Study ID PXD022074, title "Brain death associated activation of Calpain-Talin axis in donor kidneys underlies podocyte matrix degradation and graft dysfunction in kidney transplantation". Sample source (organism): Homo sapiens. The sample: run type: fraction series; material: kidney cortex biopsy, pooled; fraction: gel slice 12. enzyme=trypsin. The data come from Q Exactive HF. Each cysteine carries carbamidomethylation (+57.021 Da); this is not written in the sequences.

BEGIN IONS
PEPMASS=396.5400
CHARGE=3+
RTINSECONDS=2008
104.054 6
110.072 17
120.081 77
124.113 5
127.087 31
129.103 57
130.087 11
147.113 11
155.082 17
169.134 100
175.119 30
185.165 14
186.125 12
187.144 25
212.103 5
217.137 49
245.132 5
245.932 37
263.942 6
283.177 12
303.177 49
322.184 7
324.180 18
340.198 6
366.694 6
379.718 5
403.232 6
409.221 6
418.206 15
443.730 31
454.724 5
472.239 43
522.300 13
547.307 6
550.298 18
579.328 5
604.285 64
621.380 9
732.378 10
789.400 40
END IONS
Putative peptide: LMGPGKWDGAR
ID confidence: 99%
Mods: none
Share of listed intensity explained: 42%
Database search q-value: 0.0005
Neutral mass: 1186.598 Da
Order taken from the database: L1-M2, G9-A10
Peak assignments: y(1) (175.119), y(3) (303.177), y(4) (418.206), y(5) (604.285), y(6) (732.378), y(6)++ (366.694), y(7) (789.400), y(8)++ (443.730), y(9)++ (472.239), b(2) (245.132), a(2) (217.137), internal GPG (212.103), internal PGK (283.177), internal GPGK (340.198), M immonium (104.054)